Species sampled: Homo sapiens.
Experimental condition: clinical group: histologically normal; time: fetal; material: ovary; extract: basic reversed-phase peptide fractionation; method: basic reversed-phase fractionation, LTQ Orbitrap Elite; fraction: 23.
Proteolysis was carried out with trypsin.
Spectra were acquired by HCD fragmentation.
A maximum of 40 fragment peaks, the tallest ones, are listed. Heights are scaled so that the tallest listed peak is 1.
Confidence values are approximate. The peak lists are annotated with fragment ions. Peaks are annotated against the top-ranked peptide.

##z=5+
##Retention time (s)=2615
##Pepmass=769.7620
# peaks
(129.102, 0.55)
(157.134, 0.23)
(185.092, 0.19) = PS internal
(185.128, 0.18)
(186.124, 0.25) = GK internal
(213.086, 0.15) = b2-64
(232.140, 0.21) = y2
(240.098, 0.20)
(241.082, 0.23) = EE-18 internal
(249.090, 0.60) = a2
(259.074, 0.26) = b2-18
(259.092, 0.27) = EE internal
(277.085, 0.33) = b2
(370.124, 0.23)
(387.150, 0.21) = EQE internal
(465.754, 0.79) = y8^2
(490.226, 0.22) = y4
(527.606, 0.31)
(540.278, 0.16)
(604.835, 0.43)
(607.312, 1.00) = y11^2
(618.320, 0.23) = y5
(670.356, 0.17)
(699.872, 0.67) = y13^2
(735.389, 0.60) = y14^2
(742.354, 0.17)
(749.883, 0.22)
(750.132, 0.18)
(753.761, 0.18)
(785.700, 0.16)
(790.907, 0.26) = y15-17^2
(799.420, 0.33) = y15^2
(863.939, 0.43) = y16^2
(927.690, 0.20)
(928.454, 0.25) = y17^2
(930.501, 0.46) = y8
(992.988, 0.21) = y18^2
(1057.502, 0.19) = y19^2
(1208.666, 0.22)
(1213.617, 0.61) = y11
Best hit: M(ox)EGGTENDLRILEQEEEEEQAGKPGEPSKKEEGR (90%)
Modifications: oxidation on M1
Chemical formula: C156H254N46O65S
Monoisotopic mass: 3843.7705 Da
Matched intensity: 70%
Bond coverage: 13 of 33
Species: Homo sapiens
Stretches of unproven order: M1-E2, G3-E15, G22-K23, P24-E26, P27-K29, G33-R34